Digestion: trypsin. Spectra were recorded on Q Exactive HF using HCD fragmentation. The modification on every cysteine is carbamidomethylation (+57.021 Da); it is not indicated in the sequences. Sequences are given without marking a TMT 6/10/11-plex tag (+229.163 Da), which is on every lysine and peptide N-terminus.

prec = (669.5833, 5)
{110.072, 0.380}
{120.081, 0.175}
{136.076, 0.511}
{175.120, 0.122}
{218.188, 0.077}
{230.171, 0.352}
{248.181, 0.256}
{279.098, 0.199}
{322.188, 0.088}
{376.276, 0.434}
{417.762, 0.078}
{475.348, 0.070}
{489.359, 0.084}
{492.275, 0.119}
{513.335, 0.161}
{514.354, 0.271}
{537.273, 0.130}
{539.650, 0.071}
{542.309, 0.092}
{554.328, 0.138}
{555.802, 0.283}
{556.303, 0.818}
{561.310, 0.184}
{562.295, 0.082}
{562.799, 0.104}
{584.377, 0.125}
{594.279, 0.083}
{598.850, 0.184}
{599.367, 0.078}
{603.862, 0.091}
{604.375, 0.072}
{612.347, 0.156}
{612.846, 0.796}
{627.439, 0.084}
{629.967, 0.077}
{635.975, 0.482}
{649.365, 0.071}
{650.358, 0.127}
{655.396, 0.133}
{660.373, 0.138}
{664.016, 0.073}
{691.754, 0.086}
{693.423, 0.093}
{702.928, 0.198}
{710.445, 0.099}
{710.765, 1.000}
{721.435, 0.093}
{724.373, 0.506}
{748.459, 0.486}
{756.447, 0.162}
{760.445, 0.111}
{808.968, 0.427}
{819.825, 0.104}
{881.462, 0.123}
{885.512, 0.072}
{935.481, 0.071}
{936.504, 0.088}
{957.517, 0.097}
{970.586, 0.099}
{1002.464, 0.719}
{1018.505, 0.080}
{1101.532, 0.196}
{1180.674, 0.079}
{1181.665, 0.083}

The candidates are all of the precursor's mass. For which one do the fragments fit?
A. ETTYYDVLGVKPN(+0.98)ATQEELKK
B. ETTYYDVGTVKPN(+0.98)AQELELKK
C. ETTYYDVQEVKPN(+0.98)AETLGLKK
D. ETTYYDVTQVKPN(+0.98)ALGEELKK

Candidate A, ETTYYDVLGVKPN(+0.98)ATQEELKK. Count of matched b and y ions: 13 for A, 7 for B, 7 for C and 7 for D.

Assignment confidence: highly likely
Peak identities:
376.28  y1+
702.93  y8++
760.45  y9++
808.97  y10++
539.65  y10+++
691.75  y12+++
710.77  y13+++
748.46  y14+++
819.83  y16+++
561.31  b3+
724.37  b4+
1002.46  b6+
1101.53  b7+
514.35  int GVK
627.44  int LGVK
136.08  Y immonium
230.17  cleaved tag